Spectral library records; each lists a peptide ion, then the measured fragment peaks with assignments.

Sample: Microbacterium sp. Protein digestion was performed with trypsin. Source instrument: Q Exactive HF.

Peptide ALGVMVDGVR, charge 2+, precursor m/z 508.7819
72.082	0.070 imm V,
84.045	0.018,
84.081	0.064,
86.097	1.000 imm L/I,
110.072	0.089,
120.081	0.058,
129.103	0.190,
131.082	0.127,
136.076	0.058,
157.134	0.285 a2,
159.077	0.084,
159.091	0.017,
175.119	0.067 y1,
185.128	0.111 b2,
203.122	0.022,
234.145	0.016,
242.150	0.112 b3,
313.225	0.022,
331.209	0.126 y3,
440.148	0.018,
446.238	0.027 y4,
545.305	0.072 y5,
563.304	0.022,
587.351	0.025,
662.369	0.026,
676.347	0.166 y6,
790.334	0.019,
832.437	0.191 y8,
885.425	0.031,
903.423	0.095
Estimated probability: 99%

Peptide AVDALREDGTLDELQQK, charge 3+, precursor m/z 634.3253
143.118	1.000 a2,
147.113	0.069 y1,
171.113	0.533 b2,
183.149	0.036,
211.180	0.044,
239.175	0.043,
242.150	0.083,
244.165	0.049,
245.076	0.047 internal-ED,
257.161	0.058 y2-18,
258.145	0.087 a3,
275.171	0.076 y2,
286.140	0.123 b3,
300.155	0.111 internal-DAL,
357.177	0.188 b4,
371.190	0.106 internal-ELQ,
385.219	0.048 y3-18,
386.203	0.074 y3-17,
399.224	0.037 internal-VDAL,
425.244	0.040,
442.265	0.086 a5,
470.262	0.044 b5,
516.315	0.057 y4,
588.313	0.104,
645.358	0.074 y5,
700.330	0.061,
701.390	0.040,
760.385	0.130 y6,
798.447	0.789,
826.483	0.042,
866.432	0.038,
911.532	0.086,
927.452	0.037 b9,
1026.558	0.079,
1028.515	0.042,
1029.506	0.041,
1086.503	0.058,
1097.595	0.127,
1215.552	0.048,
1456.692	0.035
Estimated probability: 99%

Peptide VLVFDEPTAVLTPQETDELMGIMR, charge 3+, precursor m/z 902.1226
187.144	0.149,
198.124	0.157 internal-PQ-28,
213.160	1.000 b2,
226.119	0.502 internal-PQ,
270.146	0.140 internal-PTA,
306.161	0.281 y2,
312.230	0.191 b3,
317.194	0.159,
355.160	0.273 internal-PQE,
359.175	0.109,
369.213	0.239 internal-PTAV,
388.232	0.217,
476.266	0.393 y4,
482.300	0.116 internal-PTAVL,
501.316	0.122,
571.240	0.146 internal-PQETD,
607.308	0.305 y5,
685.436	0.141,
703.367	0.162 b6,
720.388	0.199 y6,
760.373	0.332,
769.413	0.112,
800.462	0.331,
849.431	0.290 y7,
899.535	0.291,
954.495	0.115 b9-18,
964.460	0.222 y8,
972.505	0.296 b9,
986.566	0.518,
1047.496	0.166 y9-18,
1065.512	0.401 y9,
1071.565	0.155 b10,
1093.506	0.121,
1099.649	0.267,
1194.551	0.380 y10,
1262.710	0.109,
1322.609	0.168 y11,
1419.664	0.987 y12,
1520.703	0.148 y13,
1616.804	0.115
Estimated probability: 99%

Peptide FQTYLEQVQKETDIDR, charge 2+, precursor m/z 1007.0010
165.102	0.526,
175.120	0.865 y1,
259.108	0.211 b2-17,
265.117	0.211 internal-TY,
276.134	0.864 b2,
359.173	0.250 b3-18,
377.182	0.418 b3,
403.230	0.591 y3,
619.304	0.415 y5,
748.345	0.192 y6,
876.440	0.570 y7,
1004.494	0.850 y8,
1103.571	0.701 y9,
1231.637	0.469 y10,
1360.685	1.000 y11,
1473.754	0.657 y12,
1636.821	0.189 y13,
1737.858	0.690 y14
Estimated probability: 99%